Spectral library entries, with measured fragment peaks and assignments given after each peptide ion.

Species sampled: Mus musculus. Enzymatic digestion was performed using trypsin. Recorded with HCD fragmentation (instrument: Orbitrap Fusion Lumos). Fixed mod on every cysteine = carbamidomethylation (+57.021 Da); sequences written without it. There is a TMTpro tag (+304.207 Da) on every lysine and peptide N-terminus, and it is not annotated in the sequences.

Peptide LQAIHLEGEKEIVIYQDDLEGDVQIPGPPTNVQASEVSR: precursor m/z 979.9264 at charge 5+
101.071	0.087 Q immonium
110.071	0.168 H immonium
136.076	0.098 Y immonium
155.082	0.147 PG internal
175.119	0.126 y1
178.254	0.084
178.264	0.380
228.134	0.092 VQ internal
243.134	0.074 LE internal
292.129	0.114 YQ internal
359.120	0.091 QDD internal
361.219	0.100 y3
418.298	0.110 b1
420.276	0.086
434.272	0.323 b5++
490.814	0.169 b6++
522.184	0.150 YQDD internal
546.359	0.077 b2
555.336	0.190 b7++
576.682	0.166 b10+++
577.017	0.194 b10+++ M+1
577.296	0.069 y5
610.700	0.112
617.395	0.256 b3
619.367	0.115
619.695	0.661 b11+++
642.831	0.917 y12++
648.058	0.168
648.329	0.113 y6
657.054	0.089
657.391	0.540 b12+++
663.350	0.067
690.079	0.128
690.413	0.954 b13+++
719.867	0.486 y14++
728.109	0.315 b14+++
728.442	0.548 b14+++ M+1
730.479	0.448 b4
776.392	0.303 y7
782.460	0.117 b15+++
825.152	0.086 b16+++
865.021	0.076
867.537	0.111 b5
875.456	0.139 y8
896.160	0.073
901.835	0.344 b18+++
908.016	0.067
929.041	0.215 b11++
936.364	0.081
971.585	0.085
982.541	0.087 b20+++
985.577	0.316 b12++
989.504	0.130 y9
1035.117	0.396 b13++
1040.227	0.140
1090.550	0.126 y10
1091.660	0.301 b14++
1109.662	0.076 b7
1187.601	0.363 y11
1202.697	0.085
1284.656	0.080 y12
1285.656	0.102 y12 M+1
1341.674	0.205 y13
1438.727	1.000 y14
ID confidence: firm

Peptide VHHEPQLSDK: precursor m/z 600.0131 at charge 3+
110.071	0.576 H immonium
166.061	0.079
175.119	0.086
178.260	0.411
198.124	0.078 PQ-CO internal
210.025	0.075
220.108	0.071
226.119	0.424 PQ internal
230.170	0.200
237.135	0.265
239.114	0.062 HE-CO internal
267.109	0.149 HE internal
275.125	0.076 HH internal
305.215	0.174 tag ion
323.225	0.425
325.707	0.156
337.151	0.072
339.203	0.124 PQL internal
339.704	0.340 b3++
350.219	0.073
376.288	0.102 a1
381.214	0.064
386.157	0.051 HHE-H2O internal
388.288	0.092
390.228	0.159
404.168	0.052 HHE internal
404.226	0.411 b4++
404.283	0.402 b1
438.759	0.070 y5-H2O++
451.320	0.497 y1
452.752	0.069 b5++
463.992	0.065
487.778	0.086 y6-NH3++
496.292	0.263 y6++
502.784	0.068
513.347	0.151 a2
516.782	0.159 b6++
541.343	1.000 b2
550.313	0.073
550.816	0.077
566.347	0.253 y2
573.323	0.051 b7++
630.343	0.057
631.342	0.060
650.406	0.116 a3
653.380	0.578 y3
678.402	0.287 b3
738.429	0.091
766.464	0.467 y4
779.451	0.099 a4
807.443	0.366 b4
819.962	0.068
820.961	0.088
821.980	0.144
849.466	0.156
877.489	0.080 y5-NH3
962.551	0.157
991.577	0.382 y6
1038.526	0.081
1040.532	0.054
1041.529	0.114
1042.542	0.153
1043.551	0.159
1044.551	0.179
ID confidence: good

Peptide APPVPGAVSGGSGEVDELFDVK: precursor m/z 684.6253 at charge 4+
102.055	0.033 E immonium
120.081	0.146 F immonium
155.081	0.141 PG internal
178.260	0.078
198.124	0.035
215.103	0.027 VD internal
221.084	0.027
225.043	0.047
226.043	0.024
226.119	0.329 PGA internal
230.170	0.042
237.156	0.102
239.095	0.074
245.077	0.071 DE internal
263.103	0.045 FD internal
285.009	0.023
285.682	0.104
294.182	0.036 PPV internal
297.192	0.108
299.062	0.044
305.214	0.045 tag ion
325.187	0.105 VPGA internal
335.216	0.027
341.017	0.029
342.017	0.030
344.144	0.028 EVD internal
348.256	0.040 a1
355.070	0.127
356.070	0.132
358.161	0.024 DEL internal
359.028	0.232
375.249	0.034
376.188	0.026 LFD internal
376.251	0.792 b1
412.219	0.054 PGAVS internal
412.254	0.080
429.089	0.131
430.090	0.228
447.773	0.055
450.317	0.023
451.320	0.651 y1
457.168	0.035
473.305	0.088 b2
475.177	0.035
519.291	0.026 y6-NH3++
550.389	0.320 y2
556.239	0.024
564.405	0.024
574.245	0.030
641.430	0.130 a4
665.416	0.363 y3
668.426	0.044
669.426	1.000 b4
689.271	0.025
799.359	0.078
812.484	0.279 y4
818.315	0.024
894.537	0.076 b7
898.426	0.038
925.567	0.047 y5
993.604	0.042 b8
1013.455	0.066
1142.496	0.099
1169.638	0.048 y7
ID confidence: firm

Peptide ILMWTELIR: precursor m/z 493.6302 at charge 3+
104.053	0.205 M immonium
139.959	0.025
156.113	0.037
158.092	0.031 y1-NH3
158.964	0.026
159.092	0.961 W immonium
169.133	0.030
170.060	0.050
175.119	0.280 y1
178.263	0.434
187.087	0.102
203.103	0.033 TE-CO internal
211.524	0.027
231.097	0.141 TE internal
244.169	0.026
256.563	0.031
271.177	0.083 y2-NH3
277.178	0.050
288.203	0.103 y2
305.214	0.193 tag ion
310.329	0.029
321.747	0.030
344.180	0.036 TEL internal
364.252	0.036
384.260	0.045 y3-NH3
390.304	0.235 a1
392.248	0.130
395.262	0.035
396.750	0.028
401.286	0.292 y3
409.057	0.028
413.273	0.028
417.296	0.063
418.299	0.919 b1
449.269	0.032
451.319	0.064
465.302	0.102
475.283	0.038
475.828	0.049
503.389	0.047 a2
512.320	0.050 y4-H2O
530.331	0.264 y4
530.375	0.040
531.382	1.000 b2
564.403	0.077
587.352	0.046
613.367	0.038 y5-H2O
631.378	0.745 y5
634.431	0.036 a3
641.362	0.044
647.365	0.035
662.424	0.524 b3
666.405	0.074
670.386	0.048
682.390	0.038
750.106	0.032
776.471	0.040
799.444	0.047 y6-H2O
802.485	0.041
817.458	0.416 y6
948.496	0.079 y7
978.406	0.036
1177.682	0.036
1307.087	0.033
ID confidence: firm

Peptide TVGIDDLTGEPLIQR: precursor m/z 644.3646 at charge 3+
102.055	0.033 E immonium
143.118	0.053 GI-CO internal
159.076	0.067 TG internal
171.112	0.053 GI internal
175.119	0.133 y1
178.254	0.044
178.264	0.134
183.149	0.062 PL-CO internal
187.071	0.038 GE internal
197.128	0.032 LT-H2O internal
201.124	0.057 ID-CO internal
211.144	0.085 PL internal
215.139	0.033 LT internal
228.134	0.034
229.118	0.031 ID internal
230.170	0.045
231.061	0.039 DD internal
286.151	0.049 y2-NH3
288.119	0.043 TGE internal
303.177	0.129 y2
305.215	0.042 tag ion
312.154	0.030 DLT-H2O internal
313.703	0.124 y5++
323.224	0.035
324.227	0.038 PLI internal
330.166	0.036 DLT internal
338.222	0.048
344.146	0.038 IDD internal
365.227	0.034
381.213	0.028
399.237	0.028 y3-NH3
401.167	0.051 GIDD internal
406.262	0.241 b1
416.261	0.104 y3
426.213	0.035
451.319	0.108
487.320	0.037 b2-H2O
505.331	0.266 b2
529.347	0.070 y4
550.388	0.042
551.310	0.044
560.315	0.053
561.352	0.047
562.352	0.725 b3
565.825	0.054
579.820	0.027
598.391	0.029
609.373	0.104 y5-NH3
626.399	0.971 y5
632.395	0.031
647.443	0.047 a4
675.436	0.240 b4
697.459	0.028
737.432	0.037 y6-H2O
755.439	0.098 y6
790.463	0.156 b5
795.437	0.032 y7-NH3
812.463	0.739 y7
887.482	0.044 b6-H2O
905.490	1.000 b6
913.511	0.544 y8
1018.576	0.082 b7
1026.597	0.031 y9
1190.559	0.034
ID confidence: firm